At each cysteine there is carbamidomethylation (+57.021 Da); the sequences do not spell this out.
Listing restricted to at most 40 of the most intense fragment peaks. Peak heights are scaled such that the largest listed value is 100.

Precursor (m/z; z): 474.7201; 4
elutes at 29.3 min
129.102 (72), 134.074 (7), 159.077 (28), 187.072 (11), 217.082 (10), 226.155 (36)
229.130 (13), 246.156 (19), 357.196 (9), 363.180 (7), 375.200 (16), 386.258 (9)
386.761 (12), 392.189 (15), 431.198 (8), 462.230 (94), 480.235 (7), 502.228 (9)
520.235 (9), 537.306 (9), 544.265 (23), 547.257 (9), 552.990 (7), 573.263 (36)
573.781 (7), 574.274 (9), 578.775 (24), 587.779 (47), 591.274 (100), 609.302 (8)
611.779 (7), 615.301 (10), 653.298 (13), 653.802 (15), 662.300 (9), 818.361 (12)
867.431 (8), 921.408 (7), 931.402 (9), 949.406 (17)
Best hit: PKMSETERQSMESERA
Match probability: 99%
Modified residues: none
Formula: C74H126N24O30S2
Theoretical neutral mass: 1894.8513 Da
Matched intensity: 62%
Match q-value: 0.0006
Termini: one end was not made by the enzyme
Stretches of unproven order: P1-K2, S4-E5, R15-A16
Fragment assignments:
217.082 internal SE
226.155 b2
229.130 y2-NH3
246.156 y2
357.196 b3
363.180 b9+++
375.200 y3
392.189 b10+++
462.230 y4
480.235 b8++
502.228 internal ESER
544.265 b9++
547.257 y9++
578.775 b10-H2O++
587.779 b10++
591.274 y5
611.779 y10++
653.298 b11++
653.802 b11++ isotope
662.300 y11++

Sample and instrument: Digest: Asp-N. Fragmentation by HCD; spectra measured on Orbitrap Exploris 480.